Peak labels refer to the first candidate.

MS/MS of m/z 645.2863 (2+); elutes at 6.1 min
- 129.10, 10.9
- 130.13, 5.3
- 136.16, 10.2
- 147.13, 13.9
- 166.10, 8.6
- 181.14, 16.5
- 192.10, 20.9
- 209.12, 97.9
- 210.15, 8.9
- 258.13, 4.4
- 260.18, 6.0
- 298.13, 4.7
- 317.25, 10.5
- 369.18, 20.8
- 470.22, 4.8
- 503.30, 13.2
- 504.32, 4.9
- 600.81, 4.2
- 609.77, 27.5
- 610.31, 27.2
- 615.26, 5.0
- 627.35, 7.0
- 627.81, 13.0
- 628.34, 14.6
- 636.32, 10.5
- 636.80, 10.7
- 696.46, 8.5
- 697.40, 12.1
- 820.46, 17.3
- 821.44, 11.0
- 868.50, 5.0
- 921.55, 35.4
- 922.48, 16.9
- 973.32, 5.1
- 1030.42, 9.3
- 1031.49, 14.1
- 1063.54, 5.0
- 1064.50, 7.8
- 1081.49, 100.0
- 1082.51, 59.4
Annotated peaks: 1081.49 (y10); 209.12 (b2); 1082.51 (y10+i); 921.55 (y9); 609.77 (y11²⁺); 192.10 (b2-NH3); 369.18 (b3); 820.46 (y8); 922.48 (y9+i); 181.14 (a2); 147.13 (y1); 503.30 (y5); 821.44 (y8+i); 129.10 (y1-H2O); 636.32 (p-H2O²⁺); 317.25 (y3); 1030.42 (b10); 1064.50 (y10-NH3); 260.18 (y2); 973.32 (b9); 615.26 (y6-NH3); 1063.54 (y10-H2O); 504.32 (y5+i); 470.22 (b4); 600.81 (y11-H2O²⁺)
Ranking:
* AHC[Carbamidomethyl]TGMEGEGLK [99%]
PTMs: carbamidomethylation on C3
Formula: C51H84N16O19S2
Bond coverage: 8 of 11
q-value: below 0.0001
Species: Nitrosopumilus maritimus
Precursor neutral mass: 1288.558 Da

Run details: The sample derives from Nitrosopumilus maritimus SCM1. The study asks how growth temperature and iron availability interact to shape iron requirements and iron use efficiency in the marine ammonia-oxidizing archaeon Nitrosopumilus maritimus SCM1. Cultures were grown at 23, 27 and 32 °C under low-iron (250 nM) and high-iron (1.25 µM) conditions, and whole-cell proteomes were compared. The sample: strain: SCM1; material: whole cells; medium: trace metal clean medium with 1 mM ammonia. Digestion enzyme: trypsin. Measurements were performed with Orbitrap Fusion as the instrument. Fragment m/z values are accurate only to about 0.5.